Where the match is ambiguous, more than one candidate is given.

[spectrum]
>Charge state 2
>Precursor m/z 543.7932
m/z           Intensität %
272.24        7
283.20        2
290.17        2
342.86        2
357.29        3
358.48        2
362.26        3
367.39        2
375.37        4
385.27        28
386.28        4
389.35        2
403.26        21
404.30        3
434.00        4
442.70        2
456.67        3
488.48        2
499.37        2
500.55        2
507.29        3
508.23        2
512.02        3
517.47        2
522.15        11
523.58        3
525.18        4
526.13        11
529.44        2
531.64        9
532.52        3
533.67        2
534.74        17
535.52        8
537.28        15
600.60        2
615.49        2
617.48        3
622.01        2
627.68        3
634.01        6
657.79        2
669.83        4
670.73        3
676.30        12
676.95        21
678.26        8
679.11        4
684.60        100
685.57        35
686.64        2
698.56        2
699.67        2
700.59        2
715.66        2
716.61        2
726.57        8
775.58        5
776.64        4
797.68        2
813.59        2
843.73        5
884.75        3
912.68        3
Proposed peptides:
1) DSSIPVVDVR: confident
Modified residues: none | Chemical formula: C46H79N13O17 | Share of listed intensity explained: 50% | Bond coverage: 4 of 9 | Residues whose order the peaks leave open: D1-S3, P5-V7, V9-R10
Fragment annotation: b3-H2O = 272.24, b3 = 290.17, b4-H2O = 385.27, b4-H2O M+1 = 386.28, y3 = 389.35, b4 = 403.26, b4 M+1 = 404.30, prec-H2O(2+) = 534.74, y6 = 684.60, y6 M+1 = 685.57, b7 = 698.56, b8 = 813.59

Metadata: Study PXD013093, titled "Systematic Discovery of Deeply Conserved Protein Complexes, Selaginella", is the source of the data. Sample from Selaginella moellendorffii. The sample: run type: fraction series; material: green tissue; extract: native protein extract, size exclusion chromatography; fraction: SEC fraction 23. Protease for the digest: trypsin. Data acquired on Orbitrap Fusion Lumos. The fragment scans are low resolution (about ±0.5 m/z).